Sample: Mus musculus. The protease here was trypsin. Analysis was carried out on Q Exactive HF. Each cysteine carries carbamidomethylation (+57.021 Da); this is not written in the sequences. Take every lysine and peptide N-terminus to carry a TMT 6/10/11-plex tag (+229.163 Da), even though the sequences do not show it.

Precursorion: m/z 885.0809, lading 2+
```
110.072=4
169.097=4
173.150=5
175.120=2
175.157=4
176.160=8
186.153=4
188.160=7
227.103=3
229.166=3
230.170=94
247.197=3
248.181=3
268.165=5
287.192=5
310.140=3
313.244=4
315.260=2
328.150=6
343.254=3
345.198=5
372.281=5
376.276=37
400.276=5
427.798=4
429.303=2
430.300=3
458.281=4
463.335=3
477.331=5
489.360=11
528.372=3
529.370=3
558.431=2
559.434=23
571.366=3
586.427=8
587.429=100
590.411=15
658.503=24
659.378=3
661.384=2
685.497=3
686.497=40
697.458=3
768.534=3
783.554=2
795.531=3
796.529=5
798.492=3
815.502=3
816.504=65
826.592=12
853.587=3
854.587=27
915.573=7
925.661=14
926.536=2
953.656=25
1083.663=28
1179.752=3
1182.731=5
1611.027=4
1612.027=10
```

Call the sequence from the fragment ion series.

The precursor is at m/z 885.0809, its charge is 2+, and its neutral mass is 1768.147 Da.

y series, C-terminal residue first, counted from water plus a proton (19.018):
y1 376.276: +357.258 = K(+229.16)
y2 489.360: +113.084 = L/I
y3 590.411: +101.051 = T
y5 816.504: +226.093 = a gap that may be E + P (this step gives no order)
y6 915.573: +99.069 = V
y8 1083.663: +168.090 = a gap that may be A + P (this step gives no order)
y9 1182.731: +99.068 = V
Between the last y ion and the whole peptide (MH+): 586.42 = K(+229.16) with the terminal +229.16

b ions, from the N-terminus, starting at a proton (1.007):
b1 587.429: +586.422 = K(+229.16) with the terminal +229.16
b2 686.497: +99.068 = V
b3 783.554: +97.057 = P
b4 854.587: +71.033 = A
b5 953.656: +99.069 = V
b7 1179.752: +226.096 = a gap that may be E + P (this step gives no order)
How far from the last b ion to MH+ minus water? 571.39 = residues not identified by this step

The steps fix KVPAV<226.096>TLK, where a mass stands for residues that they leave open. Read L as L or I.

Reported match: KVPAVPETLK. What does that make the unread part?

PE accounts for the 226.096 gap (calc. 226.095).
The whole peptide comes to 1768.143 Da, against 1768.147 measured.

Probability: 0.99
Identified fragments: int(PA) at 169.097, int(PE) at 227.103, cleaved tag at 230.170, int(VPA) at 268.165, int(PET-H2O) at 310.140, int(PET) at 328.150, y_1 at 376.276, b_5++ at 477.331, y_2 at 489.360, a_1 at 559.434, b_1 at 587.429, y_3 at 590.411, a_2 at 658.503, b_2 at 686.497, b_3 at 783.554, y_5-H2O at 798.492, y_5 at 816.504, a_4 at 826.592, b_4 at 854.587, y_6 at 915.573, a_5 at 925.661, b_5 at 953.656, y_8 at 1083.663, b_7 at 1179.752, y_9 at 1182.731